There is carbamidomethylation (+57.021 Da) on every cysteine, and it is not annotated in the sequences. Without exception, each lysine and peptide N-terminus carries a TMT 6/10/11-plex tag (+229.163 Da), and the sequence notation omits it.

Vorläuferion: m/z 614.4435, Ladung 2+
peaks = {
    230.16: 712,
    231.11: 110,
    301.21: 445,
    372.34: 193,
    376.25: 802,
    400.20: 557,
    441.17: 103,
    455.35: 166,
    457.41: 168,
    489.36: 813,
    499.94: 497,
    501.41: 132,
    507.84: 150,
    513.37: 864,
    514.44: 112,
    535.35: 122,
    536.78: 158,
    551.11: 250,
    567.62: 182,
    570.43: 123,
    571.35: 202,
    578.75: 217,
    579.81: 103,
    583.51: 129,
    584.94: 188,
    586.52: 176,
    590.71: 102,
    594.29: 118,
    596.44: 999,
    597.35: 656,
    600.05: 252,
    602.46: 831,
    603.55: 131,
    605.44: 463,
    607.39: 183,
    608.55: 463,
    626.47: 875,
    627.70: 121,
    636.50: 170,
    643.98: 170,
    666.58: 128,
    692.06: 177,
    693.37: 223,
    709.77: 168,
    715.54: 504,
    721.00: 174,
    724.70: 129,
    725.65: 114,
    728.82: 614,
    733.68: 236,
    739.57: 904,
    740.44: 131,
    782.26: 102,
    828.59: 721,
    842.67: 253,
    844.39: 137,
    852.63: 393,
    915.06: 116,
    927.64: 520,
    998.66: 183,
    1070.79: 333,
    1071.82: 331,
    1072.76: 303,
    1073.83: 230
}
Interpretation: VAIILLK, 0.70; or AVIILLK, 0.30
Peak labels, taking the likeliest candidate:
a1 301.21
a2 372.34
y1 376.25
b2 400.20
y2 489.36
b3 513.37
b3 iso1 514.44
y3 602.46
y3 iso1 603.55
parent-H2O²⁺ 605.44
b4 626.47
y4 715.54
b5 739.57
b5 iso1 740.44
y5 828.59
b6 852.63

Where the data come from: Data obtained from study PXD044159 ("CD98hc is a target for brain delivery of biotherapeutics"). Organism of origin: Homo sapiens. Protein digestion was performed with trypsin. These are CID spectra acquired on Orbitrap Fusion. MS2 resolution: low (0.5 m/z tolerance).